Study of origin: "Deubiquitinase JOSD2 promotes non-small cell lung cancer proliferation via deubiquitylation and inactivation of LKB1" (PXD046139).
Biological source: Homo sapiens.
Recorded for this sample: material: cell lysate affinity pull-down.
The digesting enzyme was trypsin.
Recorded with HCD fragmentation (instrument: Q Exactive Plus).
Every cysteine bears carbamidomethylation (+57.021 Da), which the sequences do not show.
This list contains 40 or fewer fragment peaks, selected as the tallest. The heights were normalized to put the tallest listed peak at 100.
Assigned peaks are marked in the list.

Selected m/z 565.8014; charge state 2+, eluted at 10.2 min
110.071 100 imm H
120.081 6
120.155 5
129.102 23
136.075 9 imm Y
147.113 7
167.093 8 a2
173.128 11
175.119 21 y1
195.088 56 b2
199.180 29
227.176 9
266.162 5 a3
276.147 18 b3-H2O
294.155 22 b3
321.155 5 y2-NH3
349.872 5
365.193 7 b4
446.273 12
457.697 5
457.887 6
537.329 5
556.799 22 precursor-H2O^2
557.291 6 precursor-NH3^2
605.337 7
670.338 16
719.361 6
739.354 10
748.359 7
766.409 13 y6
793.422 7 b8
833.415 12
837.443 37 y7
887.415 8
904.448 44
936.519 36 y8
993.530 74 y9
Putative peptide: HGVATEVVYR
ID confidence: high, 99%
Mass error: +0.2 ppm
Explained intensity: 66%
Cleavages seen: 6 of 9
Protein: GDNF-inducible zinc finger protein 1 (GZF1, Q9H116)
Location: 340-349
Organism: Homo sapiens
Neutral mass: 1129.588 Da
Order taken from the database: T5-V8